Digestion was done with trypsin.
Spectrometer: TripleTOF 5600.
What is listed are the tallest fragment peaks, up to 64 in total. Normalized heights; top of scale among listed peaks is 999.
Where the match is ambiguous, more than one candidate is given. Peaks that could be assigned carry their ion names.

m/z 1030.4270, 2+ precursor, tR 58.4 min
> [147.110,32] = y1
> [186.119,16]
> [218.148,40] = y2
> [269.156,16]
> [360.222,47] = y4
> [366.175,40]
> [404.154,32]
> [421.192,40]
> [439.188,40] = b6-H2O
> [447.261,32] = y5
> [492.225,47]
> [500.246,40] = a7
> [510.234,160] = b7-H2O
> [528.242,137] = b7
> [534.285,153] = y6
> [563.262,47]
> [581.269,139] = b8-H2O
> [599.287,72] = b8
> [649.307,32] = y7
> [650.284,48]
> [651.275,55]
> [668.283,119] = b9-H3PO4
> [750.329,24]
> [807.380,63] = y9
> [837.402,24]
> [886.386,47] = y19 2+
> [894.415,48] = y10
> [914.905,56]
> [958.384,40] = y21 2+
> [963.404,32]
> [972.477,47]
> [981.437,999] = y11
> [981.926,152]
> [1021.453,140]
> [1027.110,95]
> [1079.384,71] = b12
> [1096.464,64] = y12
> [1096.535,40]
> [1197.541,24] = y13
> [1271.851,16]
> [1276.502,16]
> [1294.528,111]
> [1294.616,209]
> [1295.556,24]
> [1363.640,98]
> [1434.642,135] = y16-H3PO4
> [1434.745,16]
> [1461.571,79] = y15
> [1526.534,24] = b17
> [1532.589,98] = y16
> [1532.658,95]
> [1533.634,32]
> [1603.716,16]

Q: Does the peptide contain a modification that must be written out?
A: Yes, the peptide carries phosphorylation on S9.

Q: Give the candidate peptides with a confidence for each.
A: SGSGPAAAS(ph)PTDSSGTDSSAAAK
Chance of being right: 98%